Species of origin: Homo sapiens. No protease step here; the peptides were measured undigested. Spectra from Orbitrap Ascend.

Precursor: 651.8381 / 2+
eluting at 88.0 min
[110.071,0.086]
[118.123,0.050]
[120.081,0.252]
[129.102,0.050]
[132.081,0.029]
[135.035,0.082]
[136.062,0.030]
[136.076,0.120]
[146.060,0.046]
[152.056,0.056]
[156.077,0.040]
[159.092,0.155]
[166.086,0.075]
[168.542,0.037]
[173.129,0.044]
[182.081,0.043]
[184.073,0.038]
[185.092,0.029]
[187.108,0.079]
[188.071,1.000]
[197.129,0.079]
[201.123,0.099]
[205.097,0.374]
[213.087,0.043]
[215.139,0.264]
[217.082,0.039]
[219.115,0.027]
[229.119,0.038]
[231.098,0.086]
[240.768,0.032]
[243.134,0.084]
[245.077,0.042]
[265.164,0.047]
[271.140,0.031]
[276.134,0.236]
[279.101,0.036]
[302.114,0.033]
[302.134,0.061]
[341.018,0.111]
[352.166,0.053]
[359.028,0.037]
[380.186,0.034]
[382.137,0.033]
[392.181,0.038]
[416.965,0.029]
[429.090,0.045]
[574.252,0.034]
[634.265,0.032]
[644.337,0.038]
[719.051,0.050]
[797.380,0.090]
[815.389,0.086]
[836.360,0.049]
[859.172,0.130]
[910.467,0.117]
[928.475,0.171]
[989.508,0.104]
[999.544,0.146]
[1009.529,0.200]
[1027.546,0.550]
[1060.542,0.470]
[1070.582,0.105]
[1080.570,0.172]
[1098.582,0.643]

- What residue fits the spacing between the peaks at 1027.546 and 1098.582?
  The peaks are 71.036 apart, matching alanine (A) with residue mass 71.037.

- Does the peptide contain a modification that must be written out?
  Modifications to report: none.

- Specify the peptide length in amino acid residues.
  11 residues.

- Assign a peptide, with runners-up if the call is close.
  EIATERDLVAW (99%)

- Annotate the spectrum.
  1098.582 -> b_10, 1027.546 -> b_9, 1060.542 -> y_9, 205.097 -> y_1, 215.139 -> a_2, 276.134 -> y_2, 1009.529 -> b_9-H2O, 1080.570 -> b_10-H2O, 928.475 -> b_8, 159.092 -> immonium W, 999.544 -> a_9, 910.467 -> b_8-H2O, 1070.582 -> a_10, 989.508 -> y_8, 201.123 -> int. DL-CO, 797.380 -> b_7-H2O, 231.098 -> int. TE, 815.389 -> b_7, 243.134 -> b_2, 302.134 -> int. ATE, 213.087 -> int. TE-H2O, 229.119 -> int. DL

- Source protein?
  PH-interacting protein (PHIP, Q8WWQ0), residues 709 to 719.